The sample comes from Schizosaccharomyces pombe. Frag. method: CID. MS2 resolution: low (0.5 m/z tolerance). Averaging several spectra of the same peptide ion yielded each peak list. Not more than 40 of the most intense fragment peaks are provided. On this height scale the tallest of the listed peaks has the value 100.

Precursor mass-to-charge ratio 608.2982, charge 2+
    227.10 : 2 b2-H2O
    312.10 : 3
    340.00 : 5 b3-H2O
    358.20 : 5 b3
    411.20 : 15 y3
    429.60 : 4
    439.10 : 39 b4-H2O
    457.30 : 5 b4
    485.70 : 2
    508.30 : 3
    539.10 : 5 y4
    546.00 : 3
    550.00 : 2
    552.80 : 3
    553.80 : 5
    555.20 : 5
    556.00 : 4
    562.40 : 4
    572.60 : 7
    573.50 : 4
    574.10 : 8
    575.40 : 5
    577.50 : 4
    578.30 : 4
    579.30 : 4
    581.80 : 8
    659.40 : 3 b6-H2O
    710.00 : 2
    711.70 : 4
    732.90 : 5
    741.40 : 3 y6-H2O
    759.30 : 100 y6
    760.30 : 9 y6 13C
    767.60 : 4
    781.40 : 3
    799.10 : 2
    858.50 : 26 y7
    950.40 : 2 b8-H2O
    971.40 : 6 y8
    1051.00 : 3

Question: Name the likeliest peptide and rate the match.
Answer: EDIVYGQYTK [confident]

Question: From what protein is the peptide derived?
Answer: Glucose-6-phosphate 1-dehydrogenase gcd1 (gcd1, O59812), residues 276 to 285.